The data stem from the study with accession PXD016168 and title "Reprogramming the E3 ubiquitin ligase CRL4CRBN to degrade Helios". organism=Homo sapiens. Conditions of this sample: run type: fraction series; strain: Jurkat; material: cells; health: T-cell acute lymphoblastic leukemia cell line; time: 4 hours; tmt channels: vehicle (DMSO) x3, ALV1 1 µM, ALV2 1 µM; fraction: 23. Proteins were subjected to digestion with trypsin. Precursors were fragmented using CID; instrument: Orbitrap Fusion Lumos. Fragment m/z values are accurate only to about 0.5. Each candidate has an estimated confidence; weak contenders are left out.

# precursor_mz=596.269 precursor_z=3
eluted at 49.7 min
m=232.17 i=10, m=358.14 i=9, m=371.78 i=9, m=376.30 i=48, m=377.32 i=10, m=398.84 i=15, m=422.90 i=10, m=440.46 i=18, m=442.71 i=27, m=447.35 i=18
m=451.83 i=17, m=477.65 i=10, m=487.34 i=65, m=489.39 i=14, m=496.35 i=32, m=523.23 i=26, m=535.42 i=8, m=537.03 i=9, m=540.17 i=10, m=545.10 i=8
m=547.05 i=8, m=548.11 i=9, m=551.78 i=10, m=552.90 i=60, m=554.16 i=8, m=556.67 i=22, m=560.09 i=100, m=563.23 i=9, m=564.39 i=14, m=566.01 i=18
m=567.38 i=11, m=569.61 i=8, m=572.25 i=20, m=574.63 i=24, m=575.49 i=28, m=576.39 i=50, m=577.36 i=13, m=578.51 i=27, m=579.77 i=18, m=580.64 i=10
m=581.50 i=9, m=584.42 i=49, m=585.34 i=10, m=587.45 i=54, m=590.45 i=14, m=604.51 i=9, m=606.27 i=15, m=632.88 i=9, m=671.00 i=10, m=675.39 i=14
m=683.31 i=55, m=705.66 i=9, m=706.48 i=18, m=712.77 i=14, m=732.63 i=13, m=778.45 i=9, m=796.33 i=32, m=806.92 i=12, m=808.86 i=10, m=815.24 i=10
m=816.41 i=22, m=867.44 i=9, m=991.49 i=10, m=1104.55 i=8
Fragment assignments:
y2 +GR: 232.17
y4 +C[+57.0215]M: 523.23
y5 +C[+57.0215]: 683.31
y6 +L: 796.33
y6^2: 398.84
y7 +A: 867.44
y8^2 +S: 477.65
b4: 572.25
b8: 991.49
b8^2: 496.35
b9 +L: 1104.55
b9^2: 552.90
b10^2 +C[+57.0215]: 632.88
b11^2 +C[+57.0215]: 712.77
b13^2 +MG: 806.92
b4-H2O: 554.16
b7-H2O^2: 451.83
b8-H2O^2: 487.34
b12^2 or y6-H2O: 778.45
prec-H2O^3: 590.45
First choice: [+229.1629]-EAAAC[+57.0215]TSALC[+57.0215]C[+57.0215]MGR (0.99)
Theoretical neutral mass: 1785.7833 Da
Protein: 2'-5'-oligoadenylate synthase 3 (OAS3, Q9Y6K5)
Stretches of unproven order: E1-A4, C5-T6